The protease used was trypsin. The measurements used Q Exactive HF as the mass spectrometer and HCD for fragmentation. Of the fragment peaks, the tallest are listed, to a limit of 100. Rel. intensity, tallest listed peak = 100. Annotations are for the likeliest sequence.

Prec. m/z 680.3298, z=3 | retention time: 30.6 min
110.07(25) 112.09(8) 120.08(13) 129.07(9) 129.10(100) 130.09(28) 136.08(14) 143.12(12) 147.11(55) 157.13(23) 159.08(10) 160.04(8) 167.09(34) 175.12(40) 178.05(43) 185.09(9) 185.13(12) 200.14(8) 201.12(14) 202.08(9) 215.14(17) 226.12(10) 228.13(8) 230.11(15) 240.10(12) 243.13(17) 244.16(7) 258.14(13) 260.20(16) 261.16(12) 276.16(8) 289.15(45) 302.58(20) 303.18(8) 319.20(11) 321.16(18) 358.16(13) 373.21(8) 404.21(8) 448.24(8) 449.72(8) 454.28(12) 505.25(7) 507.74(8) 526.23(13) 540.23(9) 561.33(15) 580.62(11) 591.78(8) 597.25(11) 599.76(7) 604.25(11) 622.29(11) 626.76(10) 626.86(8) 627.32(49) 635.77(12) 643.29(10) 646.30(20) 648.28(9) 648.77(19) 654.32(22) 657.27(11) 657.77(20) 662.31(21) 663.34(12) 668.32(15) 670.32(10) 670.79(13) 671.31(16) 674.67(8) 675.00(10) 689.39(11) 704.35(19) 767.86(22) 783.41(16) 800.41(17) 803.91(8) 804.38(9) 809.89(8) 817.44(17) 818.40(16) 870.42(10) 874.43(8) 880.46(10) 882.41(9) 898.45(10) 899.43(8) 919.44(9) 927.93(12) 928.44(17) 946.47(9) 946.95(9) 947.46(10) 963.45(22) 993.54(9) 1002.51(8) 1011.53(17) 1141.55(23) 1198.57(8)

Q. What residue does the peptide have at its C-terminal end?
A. It is lysine (K).

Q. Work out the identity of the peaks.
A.
147.11  y1
276.16  y2
404.21  y3
505.25  y4
704.35  y6
449.72  y7^2
671.31  y11^2
870.42  y14^2
580.62  y14^3
927.93  y15^2
963.45  y16^2
185.13  b2
898.45  b8
1141.55  b10
668.32  b11^2
767.86  b13^2
818.40  b14^2
882.41  b15^2
946.95  b16^2
129.10  y1-18
130.09  y1-17
258.14  y2-18
662.31  y11-18^2
880.46  b8-18
809.89  b14-17^2
157.13  a2
110.07  immonium H
112.09  immonium R-17
928.44  y15^2 M+1

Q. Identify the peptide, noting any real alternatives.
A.
#1 LADELRAEQDH[Carbamidomethyl]AQTQEK, probability 90%